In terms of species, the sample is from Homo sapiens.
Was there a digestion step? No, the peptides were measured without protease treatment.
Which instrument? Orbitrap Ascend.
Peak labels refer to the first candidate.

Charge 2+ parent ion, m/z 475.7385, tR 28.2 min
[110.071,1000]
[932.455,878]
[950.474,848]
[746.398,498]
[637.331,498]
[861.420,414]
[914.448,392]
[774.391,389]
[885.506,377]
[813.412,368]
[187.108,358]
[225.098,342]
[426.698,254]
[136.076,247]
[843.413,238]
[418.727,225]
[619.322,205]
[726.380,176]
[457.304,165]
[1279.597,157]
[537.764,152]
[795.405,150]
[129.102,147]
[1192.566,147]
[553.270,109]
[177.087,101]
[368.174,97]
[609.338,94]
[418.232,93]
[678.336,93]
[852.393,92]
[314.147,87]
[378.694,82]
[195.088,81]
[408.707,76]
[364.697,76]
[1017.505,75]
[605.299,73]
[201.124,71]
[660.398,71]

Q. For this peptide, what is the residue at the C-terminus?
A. A, that is, alanine.

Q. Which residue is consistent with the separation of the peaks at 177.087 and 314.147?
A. The spacing of 137.060 matches histidine (H), whose residue mass is 137.059.

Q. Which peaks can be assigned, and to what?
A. 110.071 [H immonium] | 177.087 [y2] | 195.088 [internal GH] | 201.124 [internal SL] | 225.098 [b2] | 314.147 [y3] | 378.694 [b7-H2O 2+] | 609.338 [a6] | 619.322 [b6-H2O] | 637.331 [b6] | 726.380 [y7] | 746.398 [a7] | 774.391 [b7] | 795.405 [y8-H2O] | 813.412 [y8] | 843.413 [b8-H2O] | 861.420 [b8] | 950.474 [p]

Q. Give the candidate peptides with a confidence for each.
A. HSLELGHSA - secure

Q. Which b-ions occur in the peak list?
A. b2, b6, b7 and b8.